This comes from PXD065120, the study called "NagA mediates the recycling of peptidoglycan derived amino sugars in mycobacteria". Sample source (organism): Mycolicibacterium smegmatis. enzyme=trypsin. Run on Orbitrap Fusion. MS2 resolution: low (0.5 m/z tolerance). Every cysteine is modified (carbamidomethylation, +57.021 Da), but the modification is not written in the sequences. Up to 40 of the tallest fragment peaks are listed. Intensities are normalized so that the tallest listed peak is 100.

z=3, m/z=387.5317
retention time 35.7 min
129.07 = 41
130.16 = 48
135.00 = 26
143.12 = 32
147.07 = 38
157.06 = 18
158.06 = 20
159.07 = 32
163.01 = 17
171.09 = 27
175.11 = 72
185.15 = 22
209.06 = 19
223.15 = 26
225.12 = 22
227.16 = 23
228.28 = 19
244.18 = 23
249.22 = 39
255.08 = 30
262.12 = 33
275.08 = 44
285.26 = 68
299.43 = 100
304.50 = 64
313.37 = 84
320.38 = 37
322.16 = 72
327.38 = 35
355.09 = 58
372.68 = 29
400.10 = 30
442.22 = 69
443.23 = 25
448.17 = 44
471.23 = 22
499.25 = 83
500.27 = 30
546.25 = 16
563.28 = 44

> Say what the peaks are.
ion	m/z
y1 +R	175.11
y2 +S	262.12
y3 +W	448.17
y4 +D	563.28
b4	442.22
b5 +G	499.25
y1-H2O	157.06
y1-NH3	158.06
y2-H2O	244.18
y4-NH3	546.25
a1	129.07
immonium W	159.07
b4 isotope	443.23
b5 isotope	500.27

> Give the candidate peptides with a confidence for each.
{"RLGDGVDWSR": "very high"}